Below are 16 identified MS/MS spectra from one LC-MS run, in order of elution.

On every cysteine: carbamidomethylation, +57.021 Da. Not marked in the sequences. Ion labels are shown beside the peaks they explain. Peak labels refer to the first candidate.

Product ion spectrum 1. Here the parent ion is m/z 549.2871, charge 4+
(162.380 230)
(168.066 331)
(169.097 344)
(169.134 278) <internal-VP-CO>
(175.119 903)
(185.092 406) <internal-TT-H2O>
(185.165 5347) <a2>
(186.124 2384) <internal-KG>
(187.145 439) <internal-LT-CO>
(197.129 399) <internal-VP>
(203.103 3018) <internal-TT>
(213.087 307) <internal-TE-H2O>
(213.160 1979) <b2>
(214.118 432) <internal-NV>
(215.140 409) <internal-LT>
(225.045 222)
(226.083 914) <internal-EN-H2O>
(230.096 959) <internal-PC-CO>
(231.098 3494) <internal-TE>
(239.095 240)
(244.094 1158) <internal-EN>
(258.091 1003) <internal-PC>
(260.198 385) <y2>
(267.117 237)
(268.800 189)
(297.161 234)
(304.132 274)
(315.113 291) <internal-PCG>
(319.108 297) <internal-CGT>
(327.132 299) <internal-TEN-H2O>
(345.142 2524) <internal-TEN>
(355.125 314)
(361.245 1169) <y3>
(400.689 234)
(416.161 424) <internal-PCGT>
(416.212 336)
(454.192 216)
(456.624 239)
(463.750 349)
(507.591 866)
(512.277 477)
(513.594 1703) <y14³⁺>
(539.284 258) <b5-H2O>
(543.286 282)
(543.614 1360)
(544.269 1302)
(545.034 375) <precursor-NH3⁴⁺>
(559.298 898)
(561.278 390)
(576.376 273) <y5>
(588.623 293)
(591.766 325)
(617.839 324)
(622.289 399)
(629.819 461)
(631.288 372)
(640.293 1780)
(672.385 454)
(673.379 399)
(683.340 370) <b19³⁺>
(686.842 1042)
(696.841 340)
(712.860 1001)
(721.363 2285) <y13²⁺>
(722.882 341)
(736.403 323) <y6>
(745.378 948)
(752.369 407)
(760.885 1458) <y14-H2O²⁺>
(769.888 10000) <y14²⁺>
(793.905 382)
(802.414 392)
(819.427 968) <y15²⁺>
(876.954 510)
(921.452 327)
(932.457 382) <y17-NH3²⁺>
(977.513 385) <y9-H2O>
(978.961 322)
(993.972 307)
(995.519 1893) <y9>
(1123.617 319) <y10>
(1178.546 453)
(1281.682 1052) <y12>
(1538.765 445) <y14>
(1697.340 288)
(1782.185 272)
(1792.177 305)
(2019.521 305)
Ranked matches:
- VLTENVPCGTKGTTCSKTIK	high, 99%
Calculated mass: 2193.1133 Da
Residues the ladder does not order: V1-L2, T3-N5, G9-T10, G12-T14, S16-K17

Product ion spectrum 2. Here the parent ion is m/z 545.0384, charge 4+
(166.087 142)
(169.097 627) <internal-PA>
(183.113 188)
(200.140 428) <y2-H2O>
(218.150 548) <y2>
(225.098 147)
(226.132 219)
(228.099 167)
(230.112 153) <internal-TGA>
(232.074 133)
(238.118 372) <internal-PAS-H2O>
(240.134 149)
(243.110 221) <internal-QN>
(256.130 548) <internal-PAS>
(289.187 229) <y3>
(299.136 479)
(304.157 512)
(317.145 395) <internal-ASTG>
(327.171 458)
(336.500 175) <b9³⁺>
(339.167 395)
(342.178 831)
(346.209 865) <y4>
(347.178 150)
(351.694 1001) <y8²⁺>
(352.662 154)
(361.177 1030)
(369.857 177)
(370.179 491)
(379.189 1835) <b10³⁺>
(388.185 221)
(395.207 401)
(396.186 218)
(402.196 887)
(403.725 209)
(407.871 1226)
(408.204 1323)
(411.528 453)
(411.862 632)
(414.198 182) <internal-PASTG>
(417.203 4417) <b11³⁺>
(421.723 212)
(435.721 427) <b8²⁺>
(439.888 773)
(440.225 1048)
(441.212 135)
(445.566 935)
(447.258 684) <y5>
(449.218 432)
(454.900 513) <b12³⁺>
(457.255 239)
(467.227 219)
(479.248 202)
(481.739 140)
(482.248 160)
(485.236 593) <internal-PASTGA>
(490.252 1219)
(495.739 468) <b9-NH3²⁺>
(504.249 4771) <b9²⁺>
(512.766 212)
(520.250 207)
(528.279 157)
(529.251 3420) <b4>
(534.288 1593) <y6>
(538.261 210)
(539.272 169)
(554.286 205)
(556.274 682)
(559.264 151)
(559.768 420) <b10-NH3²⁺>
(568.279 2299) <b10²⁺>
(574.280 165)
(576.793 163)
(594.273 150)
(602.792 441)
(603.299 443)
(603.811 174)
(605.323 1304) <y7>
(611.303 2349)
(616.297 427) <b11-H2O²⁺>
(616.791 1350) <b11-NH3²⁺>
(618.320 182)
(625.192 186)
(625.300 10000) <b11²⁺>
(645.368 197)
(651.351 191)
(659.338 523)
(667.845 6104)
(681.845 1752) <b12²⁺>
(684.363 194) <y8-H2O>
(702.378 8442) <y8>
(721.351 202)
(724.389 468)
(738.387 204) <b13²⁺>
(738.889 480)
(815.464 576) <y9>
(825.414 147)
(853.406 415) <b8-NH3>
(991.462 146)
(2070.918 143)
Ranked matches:
- AWRDGRGAHQNIIPASTGAAK	high, 99%
Calculated mass: 2176.1250 Da
Residues the ladder does not order: A1-D4, G5-A8, A20-K21

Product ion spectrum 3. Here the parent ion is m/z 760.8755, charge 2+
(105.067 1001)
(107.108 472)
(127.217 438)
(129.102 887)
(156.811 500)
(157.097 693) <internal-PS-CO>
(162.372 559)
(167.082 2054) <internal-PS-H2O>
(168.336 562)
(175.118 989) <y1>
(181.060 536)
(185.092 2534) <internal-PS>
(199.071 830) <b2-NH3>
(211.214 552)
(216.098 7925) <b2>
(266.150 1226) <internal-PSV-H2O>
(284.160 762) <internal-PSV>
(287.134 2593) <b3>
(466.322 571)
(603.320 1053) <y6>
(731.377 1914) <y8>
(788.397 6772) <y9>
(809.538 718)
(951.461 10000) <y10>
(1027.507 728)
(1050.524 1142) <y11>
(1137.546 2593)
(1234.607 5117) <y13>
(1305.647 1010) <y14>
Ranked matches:
- SQAPSVYGGAGGQSVR	high, 99%
Calculated mass: 1519.7379 Da
Residues the ladder does not order: S1-Q2, P4-S5, G9-A10, G11-V15

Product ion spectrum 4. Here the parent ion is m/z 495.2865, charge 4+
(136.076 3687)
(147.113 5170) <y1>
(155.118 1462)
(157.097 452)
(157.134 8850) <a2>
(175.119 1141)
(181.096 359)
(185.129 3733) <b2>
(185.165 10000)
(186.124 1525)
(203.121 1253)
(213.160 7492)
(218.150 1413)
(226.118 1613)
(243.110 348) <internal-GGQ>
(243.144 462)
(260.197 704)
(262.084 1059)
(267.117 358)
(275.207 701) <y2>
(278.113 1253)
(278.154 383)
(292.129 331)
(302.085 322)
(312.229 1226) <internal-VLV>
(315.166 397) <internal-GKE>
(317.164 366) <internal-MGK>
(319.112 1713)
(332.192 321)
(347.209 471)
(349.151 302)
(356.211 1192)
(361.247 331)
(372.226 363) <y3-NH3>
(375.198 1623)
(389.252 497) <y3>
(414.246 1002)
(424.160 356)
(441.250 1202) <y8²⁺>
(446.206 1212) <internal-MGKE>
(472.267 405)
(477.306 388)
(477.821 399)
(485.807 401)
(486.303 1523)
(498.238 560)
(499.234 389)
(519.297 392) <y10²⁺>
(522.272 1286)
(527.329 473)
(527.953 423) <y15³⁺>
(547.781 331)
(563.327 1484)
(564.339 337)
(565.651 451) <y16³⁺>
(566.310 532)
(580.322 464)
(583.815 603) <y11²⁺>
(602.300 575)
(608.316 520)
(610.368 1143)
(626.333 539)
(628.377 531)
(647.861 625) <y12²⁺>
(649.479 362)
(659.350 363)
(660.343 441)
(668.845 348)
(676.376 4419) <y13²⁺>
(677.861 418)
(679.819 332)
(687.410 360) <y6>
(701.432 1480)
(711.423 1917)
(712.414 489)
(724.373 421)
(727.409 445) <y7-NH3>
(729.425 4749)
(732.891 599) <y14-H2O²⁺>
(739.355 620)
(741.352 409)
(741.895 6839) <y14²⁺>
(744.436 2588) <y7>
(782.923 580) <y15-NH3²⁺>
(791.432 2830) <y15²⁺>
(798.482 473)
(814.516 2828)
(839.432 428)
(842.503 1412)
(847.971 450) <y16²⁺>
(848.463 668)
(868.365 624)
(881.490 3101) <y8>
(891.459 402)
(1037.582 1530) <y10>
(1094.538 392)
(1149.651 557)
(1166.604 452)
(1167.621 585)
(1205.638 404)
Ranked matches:
- ALVLVMGKEGVHGGQLNKK	high, 99%
Calculated mass: 1977.1194 Da
Residues the ladder does not order: A1-L2, G10-V11, G14-L16

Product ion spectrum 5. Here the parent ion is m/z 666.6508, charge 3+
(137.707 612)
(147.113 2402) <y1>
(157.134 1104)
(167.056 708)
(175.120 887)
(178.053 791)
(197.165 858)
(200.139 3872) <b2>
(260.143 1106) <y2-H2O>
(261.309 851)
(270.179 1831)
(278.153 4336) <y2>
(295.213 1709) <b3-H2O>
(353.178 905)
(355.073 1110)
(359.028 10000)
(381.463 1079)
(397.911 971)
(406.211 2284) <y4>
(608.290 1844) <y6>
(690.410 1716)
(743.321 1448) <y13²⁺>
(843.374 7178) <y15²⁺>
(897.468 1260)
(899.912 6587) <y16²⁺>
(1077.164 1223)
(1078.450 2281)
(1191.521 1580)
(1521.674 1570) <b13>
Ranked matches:
- AKLAEQAERYDDMAGAMK	fairly high, 90%
Calculated mass: 1996.9346 Da
Residues the ladder does not order: A1-K2, A4-E5, Q6-D12, G15-A16

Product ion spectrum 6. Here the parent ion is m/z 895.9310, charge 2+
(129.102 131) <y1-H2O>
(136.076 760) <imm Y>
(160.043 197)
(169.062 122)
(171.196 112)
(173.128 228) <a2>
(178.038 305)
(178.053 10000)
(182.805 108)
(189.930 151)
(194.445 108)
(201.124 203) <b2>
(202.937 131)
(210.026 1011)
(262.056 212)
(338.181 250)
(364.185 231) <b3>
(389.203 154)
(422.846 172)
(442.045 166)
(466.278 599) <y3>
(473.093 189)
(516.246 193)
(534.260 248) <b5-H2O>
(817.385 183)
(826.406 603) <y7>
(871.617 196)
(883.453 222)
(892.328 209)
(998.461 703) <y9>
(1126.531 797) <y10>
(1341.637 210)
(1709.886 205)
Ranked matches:
- SLYSTIQGDTSGDYRK	fairly high, 90%
Calculated mass: 1789.8483 Da
Residues the ladder does not order: S1-L2, S4-I6, G8-D9, T10-D13, Y14-K16

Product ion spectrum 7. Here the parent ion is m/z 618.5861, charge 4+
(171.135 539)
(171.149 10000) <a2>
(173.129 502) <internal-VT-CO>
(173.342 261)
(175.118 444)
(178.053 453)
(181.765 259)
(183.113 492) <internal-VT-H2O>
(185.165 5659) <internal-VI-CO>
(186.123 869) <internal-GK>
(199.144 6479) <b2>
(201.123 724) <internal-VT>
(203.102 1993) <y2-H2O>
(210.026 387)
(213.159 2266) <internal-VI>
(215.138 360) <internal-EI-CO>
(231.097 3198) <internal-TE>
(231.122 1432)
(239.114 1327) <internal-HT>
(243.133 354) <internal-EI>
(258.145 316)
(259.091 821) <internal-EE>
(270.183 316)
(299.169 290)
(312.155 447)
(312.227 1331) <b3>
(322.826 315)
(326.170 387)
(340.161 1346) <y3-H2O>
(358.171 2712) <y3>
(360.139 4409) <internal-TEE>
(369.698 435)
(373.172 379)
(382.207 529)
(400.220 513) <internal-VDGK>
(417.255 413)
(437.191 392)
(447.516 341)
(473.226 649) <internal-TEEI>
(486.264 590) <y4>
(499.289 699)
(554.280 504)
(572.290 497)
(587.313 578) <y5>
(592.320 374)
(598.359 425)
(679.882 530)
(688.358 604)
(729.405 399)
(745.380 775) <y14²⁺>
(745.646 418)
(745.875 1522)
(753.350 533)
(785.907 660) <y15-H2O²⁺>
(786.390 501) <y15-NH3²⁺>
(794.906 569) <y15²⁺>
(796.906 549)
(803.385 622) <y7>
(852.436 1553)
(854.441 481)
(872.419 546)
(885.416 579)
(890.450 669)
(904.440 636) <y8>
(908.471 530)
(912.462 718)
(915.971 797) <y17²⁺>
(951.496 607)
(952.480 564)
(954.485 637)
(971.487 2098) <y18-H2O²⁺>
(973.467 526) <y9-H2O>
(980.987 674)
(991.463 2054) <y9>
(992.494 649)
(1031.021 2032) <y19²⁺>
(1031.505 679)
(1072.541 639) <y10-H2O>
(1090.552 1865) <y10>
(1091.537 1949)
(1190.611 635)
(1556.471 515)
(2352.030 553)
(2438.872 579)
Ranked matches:
- VVIVTEEIVDGKVVSTSETKHTT	high, 99%
Calculated mass: 2470.3166 Da
Residues the ladder does not order: T5-E6, E7-I8, D10-V13, S17-E18, H21-T23

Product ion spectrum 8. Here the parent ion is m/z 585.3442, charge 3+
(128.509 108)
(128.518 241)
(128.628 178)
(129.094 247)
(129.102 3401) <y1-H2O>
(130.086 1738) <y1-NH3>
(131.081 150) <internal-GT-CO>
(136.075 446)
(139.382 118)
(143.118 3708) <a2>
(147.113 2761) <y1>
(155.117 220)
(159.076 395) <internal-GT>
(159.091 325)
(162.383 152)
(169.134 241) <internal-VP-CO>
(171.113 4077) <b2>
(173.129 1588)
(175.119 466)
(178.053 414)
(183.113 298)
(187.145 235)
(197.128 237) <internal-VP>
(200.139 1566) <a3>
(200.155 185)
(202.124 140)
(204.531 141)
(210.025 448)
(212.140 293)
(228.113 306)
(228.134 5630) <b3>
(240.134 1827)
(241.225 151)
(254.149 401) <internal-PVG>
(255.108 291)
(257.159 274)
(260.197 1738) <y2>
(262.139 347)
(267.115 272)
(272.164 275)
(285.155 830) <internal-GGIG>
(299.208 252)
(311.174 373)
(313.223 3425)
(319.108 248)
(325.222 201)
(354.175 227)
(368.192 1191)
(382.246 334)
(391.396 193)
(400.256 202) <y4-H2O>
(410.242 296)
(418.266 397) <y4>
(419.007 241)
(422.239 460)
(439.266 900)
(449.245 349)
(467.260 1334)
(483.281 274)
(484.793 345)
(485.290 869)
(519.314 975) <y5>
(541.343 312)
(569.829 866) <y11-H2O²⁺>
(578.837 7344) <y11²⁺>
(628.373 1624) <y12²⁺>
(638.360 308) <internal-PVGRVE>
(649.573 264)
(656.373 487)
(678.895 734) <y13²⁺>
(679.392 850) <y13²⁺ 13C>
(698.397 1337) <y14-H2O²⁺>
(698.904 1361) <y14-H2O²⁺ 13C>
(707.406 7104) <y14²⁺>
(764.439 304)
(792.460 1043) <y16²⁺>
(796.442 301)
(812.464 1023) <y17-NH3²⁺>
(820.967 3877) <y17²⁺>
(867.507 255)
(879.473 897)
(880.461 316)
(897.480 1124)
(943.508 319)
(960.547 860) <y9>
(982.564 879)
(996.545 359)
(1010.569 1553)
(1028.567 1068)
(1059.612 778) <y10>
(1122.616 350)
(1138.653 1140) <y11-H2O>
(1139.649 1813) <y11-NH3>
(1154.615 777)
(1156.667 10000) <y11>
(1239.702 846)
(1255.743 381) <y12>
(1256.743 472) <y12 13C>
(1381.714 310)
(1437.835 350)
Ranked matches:
- IGGIGTVPVGRVETGTLK	high, 99%
Calculated mass: 1753.0098 Da
Residues the ladder does not order: G10-E13, G15-T16

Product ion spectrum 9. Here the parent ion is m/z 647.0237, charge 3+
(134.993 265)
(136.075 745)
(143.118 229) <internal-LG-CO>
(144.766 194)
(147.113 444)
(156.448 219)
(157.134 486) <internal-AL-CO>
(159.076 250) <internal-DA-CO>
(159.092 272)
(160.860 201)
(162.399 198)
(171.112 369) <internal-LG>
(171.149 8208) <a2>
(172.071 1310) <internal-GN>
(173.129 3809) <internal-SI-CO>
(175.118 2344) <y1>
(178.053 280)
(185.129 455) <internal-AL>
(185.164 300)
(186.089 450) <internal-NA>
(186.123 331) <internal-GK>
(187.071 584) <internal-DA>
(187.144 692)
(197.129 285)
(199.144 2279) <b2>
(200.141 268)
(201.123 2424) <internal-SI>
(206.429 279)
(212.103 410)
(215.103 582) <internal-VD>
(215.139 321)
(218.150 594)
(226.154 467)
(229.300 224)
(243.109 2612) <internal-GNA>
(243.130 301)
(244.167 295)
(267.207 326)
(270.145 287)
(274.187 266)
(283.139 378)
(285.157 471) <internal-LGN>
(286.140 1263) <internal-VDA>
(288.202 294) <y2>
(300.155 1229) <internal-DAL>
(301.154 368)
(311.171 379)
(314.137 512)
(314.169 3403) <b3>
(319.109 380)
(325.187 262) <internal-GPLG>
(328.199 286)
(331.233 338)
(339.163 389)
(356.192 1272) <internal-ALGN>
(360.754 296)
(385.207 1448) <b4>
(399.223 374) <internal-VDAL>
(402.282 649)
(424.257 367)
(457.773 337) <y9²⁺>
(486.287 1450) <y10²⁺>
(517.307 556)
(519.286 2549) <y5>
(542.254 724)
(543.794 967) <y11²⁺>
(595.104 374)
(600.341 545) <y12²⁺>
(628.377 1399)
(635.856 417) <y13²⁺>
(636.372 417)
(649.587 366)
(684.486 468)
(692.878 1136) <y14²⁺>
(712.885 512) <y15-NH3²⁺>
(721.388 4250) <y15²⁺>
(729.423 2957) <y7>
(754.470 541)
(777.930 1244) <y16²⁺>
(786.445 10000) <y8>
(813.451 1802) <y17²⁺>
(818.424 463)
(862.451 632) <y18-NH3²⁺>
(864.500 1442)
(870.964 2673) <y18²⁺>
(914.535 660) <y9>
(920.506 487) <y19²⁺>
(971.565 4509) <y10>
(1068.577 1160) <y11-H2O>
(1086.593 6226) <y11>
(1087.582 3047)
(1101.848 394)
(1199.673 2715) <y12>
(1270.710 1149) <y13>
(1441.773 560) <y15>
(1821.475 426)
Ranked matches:
- VVDALGNAIDGKGPLGSSIR	high, 99%
Calculated mass: 1938.0534 Da
Residues the ladder does not order: P14-L15, G16-S18

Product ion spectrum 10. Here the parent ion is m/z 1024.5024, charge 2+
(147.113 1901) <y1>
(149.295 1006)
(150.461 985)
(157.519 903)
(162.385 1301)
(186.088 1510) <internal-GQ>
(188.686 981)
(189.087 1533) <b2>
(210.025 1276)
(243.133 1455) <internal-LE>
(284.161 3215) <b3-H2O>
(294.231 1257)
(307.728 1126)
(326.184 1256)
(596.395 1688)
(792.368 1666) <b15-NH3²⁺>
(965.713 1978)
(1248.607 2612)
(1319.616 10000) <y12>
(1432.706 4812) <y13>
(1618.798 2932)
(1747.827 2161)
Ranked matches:
- STLEGQIAEAEERGEMAVK	fairly high, 90%
Calculated mass: 2046.9892 Da
Residues the ladder does not order: S1-T2, L3-Q6, A8-V18

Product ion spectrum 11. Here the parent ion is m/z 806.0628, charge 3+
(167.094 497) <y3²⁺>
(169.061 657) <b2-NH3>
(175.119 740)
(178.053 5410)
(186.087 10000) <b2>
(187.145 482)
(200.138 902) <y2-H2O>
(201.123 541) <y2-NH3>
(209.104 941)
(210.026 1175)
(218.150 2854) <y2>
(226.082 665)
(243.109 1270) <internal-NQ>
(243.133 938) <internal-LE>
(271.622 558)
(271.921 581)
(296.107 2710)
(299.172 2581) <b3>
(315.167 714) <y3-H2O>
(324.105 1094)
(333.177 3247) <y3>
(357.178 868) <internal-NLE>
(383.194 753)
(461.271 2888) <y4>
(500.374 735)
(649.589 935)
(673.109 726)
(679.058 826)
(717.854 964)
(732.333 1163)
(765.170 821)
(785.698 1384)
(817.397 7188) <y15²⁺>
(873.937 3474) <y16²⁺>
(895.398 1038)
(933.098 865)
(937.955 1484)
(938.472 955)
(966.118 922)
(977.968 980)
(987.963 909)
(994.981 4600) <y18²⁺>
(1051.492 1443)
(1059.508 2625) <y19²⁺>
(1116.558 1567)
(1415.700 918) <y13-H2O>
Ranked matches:
- ANLENQIAEAEERGEMAVKDAK	fairly high, 90%
Calculated mass: 2415.1700 Da
Residues the ladder does not order: A1-N2, N5-Q6, A8-V18, A21-K22

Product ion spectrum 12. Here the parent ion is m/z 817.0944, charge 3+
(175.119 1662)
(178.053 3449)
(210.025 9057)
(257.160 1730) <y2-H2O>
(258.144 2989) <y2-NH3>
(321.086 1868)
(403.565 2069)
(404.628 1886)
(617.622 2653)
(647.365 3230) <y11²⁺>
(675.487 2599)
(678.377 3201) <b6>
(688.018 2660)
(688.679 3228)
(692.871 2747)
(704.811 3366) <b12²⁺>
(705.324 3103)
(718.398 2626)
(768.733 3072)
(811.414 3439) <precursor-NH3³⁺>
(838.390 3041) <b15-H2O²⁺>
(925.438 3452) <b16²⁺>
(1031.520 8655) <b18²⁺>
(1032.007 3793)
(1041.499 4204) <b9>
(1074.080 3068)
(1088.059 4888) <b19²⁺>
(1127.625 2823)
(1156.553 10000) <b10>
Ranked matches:
- RGFAFVTFDDHDAVDRIVIQK	fairly high, 90%
Calculated mass: 2448.2550 Da
Residues the ladder does not order: R1-V6, T7-D9, H11-D12, A13-R16, I17-V18, Q20-K21

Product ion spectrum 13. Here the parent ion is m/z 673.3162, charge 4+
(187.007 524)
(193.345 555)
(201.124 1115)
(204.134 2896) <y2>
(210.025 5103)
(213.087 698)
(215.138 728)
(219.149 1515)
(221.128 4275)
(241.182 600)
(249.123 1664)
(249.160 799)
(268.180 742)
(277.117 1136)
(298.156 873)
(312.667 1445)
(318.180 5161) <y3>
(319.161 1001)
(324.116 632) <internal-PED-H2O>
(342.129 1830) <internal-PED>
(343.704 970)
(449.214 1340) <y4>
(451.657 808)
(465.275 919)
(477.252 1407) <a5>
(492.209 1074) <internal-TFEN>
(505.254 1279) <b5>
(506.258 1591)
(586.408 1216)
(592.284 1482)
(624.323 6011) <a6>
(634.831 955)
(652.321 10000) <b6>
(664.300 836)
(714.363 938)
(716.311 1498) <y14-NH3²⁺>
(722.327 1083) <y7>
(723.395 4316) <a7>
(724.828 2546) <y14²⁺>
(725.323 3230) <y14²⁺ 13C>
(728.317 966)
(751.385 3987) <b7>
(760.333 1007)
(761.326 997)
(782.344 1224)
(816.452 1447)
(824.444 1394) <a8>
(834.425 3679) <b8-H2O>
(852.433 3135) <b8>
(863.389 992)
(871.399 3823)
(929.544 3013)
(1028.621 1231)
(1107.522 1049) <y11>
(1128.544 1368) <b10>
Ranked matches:
- SRGFGFVTFENPEDAKDAMAAMNGK	fairly high, 90%
Calculated mass: 2689.2265 Da
Residues the ladder does not order: S1-G5, F9-E10, P12-D14, A15-A18, M19-A21, G24-K25

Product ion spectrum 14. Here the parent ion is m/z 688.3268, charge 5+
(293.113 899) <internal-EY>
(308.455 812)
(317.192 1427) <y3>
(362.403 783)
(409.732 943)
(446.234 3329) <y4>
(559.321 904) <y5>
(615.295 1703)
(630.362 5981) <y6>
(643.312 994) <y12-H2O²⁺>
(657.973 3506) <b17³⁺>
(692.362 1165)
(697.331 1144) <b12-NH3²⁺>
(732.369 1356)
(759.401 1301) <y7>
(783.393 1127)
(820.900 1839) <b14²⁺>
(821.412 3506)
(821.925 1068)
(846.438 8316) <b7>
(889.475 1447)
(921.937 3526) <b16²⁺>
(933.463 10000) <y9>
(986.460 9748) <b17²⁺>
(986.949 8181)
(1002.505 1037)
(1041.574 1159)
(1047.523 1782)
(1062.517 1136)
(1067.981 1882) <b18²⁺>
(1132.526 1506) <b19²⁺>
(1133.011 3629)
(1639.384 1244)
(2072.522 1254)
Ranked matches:
- KARVDEFPLCGHMVSDEYEQLSSEALEAAR	fairly high, 90%
Calculated mass: 3436.6028 Da
Residues the ladder does not order: K1-F7, P8-V14, S15-D16, Q20-L21, A28-R30

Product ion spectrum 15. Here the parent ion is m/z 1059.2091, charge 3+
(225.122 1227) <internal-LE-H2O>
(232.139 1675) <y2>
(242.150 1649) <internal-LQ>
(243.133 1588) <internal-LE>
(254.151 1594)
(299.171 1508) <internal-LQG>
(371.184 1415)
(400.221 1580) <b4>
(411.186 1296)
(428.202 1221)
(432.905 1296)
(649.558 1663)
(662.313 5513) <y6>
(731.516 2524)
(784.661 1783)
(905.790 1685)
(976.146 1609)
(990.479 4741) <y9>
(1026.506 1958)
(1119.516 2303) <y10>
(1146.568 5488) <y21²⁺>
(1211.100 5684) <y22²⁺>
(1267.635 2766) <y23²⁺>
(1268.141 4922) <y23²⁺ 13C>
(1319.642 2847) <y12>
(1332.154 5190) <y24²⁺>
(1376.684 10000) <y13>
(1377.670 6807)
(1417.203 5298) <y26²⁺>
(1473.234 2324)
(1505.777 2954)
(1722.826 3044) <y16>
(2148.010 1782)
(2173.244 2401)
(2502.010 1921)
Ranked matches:
- TLQGLEIELQSQLSMKGSLENTLAETEGR	fairly high, 90%
Calculated mass: 3174.6078 Da
Residues the ladder does not order: T1-Q3, L9-L13, S14-K16, S18-L19, N21-L23, A24-E27, G28-R29

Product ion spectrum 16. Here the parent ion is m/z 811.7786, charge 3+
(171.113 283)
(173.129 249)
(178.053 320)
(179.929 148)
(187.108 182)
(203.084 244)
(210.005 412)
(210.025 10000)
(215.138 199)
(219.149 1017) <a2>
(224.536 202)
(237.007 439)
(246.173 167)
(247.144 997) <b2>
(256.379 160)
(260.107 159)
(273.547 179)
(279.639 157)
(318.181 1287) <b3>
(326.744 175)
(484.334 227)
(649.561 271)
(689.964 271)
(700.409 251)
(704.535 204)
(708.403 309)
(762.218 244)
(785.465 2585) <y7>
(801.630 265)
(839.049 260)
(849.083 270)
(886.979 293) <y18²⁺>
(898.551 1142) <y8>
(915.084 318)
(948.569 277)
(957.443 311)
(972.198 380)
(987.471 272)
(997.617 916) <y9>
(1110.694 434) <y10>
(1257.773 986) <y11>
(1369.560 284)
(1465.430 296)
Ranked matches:
- FVAMIVDASGGGAFLVLPLNKTGR	fairly high, 90%
Calculated mass: 2432.3250 Da
Residues the ladder does not order: F1-V2, M4-V6, D7-A13, P18-R24

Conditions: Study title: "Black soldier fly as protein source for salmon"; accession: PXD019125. Organism(s): Salmo salar. The sample: material: skin mucus; time: 7 weeks of feeding. Proteins were subjected to digestion with trypsin. Tandem mass spectra were obtained on Q Exactive by means of HCD fragmentation.